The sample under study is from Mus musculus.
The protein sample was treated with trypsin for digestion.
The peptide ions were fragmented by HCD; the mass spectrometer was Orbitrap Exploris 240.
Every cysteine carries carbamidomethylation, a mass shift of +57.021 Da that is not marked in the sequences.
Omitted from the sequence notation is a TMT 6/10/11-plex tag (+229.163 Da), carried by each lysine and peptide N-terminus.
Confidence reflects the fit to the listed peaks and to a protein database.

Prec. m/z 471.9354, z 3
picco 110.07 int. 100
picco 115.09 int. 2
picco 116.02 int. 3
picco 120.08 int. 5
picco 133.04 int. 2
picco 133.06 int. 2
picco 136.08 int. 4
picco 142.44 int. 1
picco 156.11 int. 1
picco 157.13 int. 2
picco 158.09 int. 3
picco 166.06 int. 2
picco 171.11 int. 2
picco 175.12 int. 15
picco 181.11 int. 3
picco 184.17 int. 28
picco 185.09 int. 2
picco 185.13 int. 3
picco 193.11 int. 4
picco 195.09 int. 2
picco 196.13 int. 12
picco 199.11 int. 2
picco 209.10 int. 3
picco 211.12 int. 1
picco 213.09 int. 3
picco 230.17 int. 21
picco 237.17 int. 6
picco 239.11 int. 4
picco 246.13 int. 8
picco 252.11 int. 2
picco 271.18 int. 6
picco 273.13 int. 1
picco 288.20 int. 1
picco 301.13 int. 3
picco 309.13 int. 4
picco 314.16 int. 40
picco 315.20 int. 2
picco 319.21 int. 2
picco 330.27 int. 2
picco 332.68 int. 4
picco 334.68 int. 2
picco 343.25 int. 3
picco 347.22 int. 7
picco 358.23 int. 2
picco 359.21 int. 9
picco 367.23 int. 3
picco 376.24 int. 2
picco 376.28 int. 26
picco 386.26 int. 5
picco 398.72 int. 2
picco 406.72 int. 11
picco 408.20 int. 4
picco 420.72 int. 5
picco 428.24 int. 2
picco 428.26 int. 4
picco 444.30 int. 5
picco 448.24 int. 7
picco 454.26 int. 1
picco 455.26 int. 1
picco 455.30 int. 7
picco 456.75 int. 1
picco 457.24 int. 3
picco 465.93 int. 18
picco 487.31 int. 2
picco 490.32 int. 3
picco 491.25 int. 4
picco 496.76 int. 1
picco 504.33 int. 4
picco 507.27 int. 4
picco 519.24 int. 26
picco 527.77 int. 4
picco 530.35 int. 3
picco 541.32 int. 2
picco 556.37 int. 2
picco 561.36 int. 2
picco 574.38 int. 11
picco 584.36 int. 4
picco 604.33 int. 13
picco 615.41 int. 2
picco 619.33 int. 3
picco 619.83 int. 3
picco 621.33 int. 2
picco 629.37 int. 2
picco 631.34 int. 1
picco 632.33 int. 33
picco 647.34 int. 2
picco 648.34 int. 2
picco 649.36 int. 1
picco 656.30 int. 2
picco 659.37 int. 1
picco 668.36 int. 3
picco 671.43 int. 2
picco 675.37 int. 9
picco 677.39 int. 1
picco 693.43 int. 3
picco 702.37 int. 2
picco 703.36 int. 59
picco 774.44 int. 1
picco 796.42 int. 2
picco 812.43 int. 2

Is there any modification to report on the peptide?
No, there is none to report.

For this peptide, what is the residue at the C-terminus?
K, lysine.

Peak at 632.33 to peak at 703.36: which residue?
Taking the difference yields 71.03, in agreement with alanine (A), residue mass 71.04.

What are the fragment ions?
376.28: y1 +K, 237.17: y2^2 +P, 574.38: y3 +T, 359.21: b1 +E, 519.24: b2 +C, 632.33: b3 +L, 703.36: b4 +A, 420.72: b5^2 +H, 556.37: y3-H2O, 693.43: y4-H2O, 347.22: y4-H2O^2, 491.25: a2, 604.33: a3, 675.37: a4, 465.93: p-H2O^3, 157.13: internal LA-CO, 171.11: internal TP-CO, 181.11: internal AH-CO, 185.13: internal LA, 199.11: internal TP, 209.10: internal AH, 211.12: internal HT-CO, 239.11: internal HT, 110.07: imm. H, 133.04: imm. C(cam), 230.17: intact tag

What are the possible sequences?
ECLAHTPK
Confidence: near certain

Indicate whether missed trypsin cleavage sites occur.
No, none.